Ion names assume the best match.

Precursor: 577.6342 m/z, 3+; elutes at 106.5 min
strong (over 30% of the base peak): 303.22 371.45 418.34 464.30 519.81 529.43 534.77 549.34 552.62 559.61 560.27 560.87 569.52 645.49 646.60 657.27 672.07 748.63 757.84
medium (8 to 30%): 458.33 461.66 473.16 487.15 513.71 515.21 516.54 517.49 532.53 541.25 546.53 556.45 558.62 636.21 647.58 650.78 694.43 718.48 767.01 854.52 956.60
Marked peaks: 645.49 = y5, 657.27 = b12++, 303.22 = y2, 418.34 = y3, 371.45 = b7-H2O++, 646.60 = y5 M+1, 487.15 = y8++, 854.52 = b8-H2O, 541.25 = b5-H2O
Proposed sequence: SLENDLSLTLNLDQR
Probability: 90%
PTMs: none
Matched intensity: 25%
Backbone bonds with an ion: 4 of 14
Protein: Cortactin-binding protein 2 (CTTNBP2, Q8WZ74)
Residues: 1505-1519
Protein's organism: Homo sapiens
Observed mass: 1729.881 Da
Order taken from the database: S1-S7, L8-L10, N11-L12, Q14-R15

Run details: This sample is of Homo sapiens origin. Experimental condition: strain: CAL-51; material: cell lysate immunoprecipitate; health: breast carcinoma; treatment: control IgG; extract: SDS-PAGE gel band above 170 kDa. Proteins were cut into peptides with trypsin. For these measurements the instrument was LTQ Orbitrap Elite. Fragment masses are of low resolution, good to about 0.5 m/z.